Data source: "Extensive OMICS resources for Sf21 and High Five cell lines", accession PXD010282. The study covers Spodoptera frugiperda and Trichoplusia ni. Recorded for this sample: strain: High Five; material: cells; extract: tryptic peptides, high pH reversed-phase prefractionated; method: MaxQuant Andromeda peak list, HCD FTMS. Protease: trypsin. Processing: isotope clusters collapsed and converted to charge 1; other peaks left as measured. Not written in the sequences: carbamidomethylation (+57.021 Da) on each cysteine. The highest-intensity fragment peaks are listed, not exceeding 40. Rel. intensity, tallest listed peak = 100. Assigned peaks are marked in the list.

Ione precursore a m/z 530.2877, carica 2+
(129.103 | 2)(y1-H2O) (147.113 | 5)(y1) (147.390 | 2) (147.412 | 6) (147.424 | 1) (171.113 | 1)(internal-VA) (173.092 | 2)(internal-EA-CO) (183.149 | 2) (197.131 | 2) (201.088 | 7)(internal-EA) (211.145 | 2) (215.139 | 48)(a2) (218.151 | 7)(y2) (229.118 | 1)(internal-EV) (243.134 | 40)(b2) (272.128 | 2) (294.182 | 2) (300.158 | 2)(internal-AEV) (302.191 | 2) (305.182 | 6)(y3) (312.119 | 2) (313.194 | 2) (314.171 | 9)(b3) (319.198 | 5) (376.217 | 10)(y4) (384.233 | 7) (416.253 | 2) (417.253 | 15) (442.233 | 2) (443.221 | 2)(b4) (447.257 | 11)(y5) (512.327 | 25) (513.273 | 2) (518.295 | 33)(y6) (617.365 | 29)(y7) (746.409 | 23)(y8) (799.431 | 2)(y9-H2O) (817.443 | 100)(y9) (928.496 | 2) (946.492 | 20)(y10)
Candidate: LEAEVAAASAK [almost certain]
Modified residues: none
Formula: C45H78N12O17
Mass error: +0.1 ppm
Explained intensity: 81%
Bonds covered: 10 of 10
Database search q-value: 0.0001
Precursor neutral mass: 1058.561 Da
Residues whose order the peaks leave open: none